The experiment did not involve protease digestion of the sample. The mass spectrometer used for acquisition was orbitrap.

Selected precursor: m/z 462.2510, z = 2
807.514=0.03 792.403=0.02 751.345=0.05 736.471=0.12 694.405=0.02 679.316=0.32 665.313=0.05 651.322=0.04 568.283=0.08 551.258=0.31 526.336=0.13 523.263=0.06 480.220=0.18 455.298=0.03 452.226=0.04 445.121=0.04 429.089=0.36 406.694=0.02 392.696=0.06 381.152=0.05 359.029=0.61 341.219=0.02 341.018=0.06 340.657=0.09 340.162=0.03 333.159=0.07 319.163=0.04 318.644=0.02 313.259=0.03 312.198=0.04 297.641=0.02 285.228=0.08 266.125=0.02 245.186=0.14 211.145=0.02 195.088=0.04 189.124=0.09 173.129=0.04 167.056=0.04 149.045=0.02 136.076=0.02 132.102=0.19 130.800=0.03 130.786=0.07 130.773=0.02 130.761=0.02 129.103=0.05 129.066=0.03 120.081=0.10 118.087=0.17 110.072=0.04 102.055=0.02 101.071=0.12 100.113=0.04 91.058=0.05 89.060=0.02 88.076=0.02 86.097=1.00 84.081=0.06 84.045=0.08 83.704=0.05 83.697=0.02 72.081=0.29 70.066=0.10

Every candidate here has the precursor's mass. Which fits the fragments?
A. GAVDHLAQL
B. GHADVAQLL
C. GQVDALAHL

B fits best. The b and y ions that match come to 4 for A, 10 for B and 2 for C.

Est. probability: 98%
Assignments: {"86.097": "immonium L/I", "679.316": "b7", "551.258": "b6", "72.081": "immonium V", "132.102": "y1", "480.220": "b5", "245.186": "y2", "101.071": "immonium Q", "84.045": "immonium Q-NH3", "523.263": "a6", "381.152": "b4", "651.322": "a7", "195.088": "b2", "452.226": "a5", "110.072": "immonium H", "340.162": "b7^2+", "266.125": "b3", "792.403": "b8"}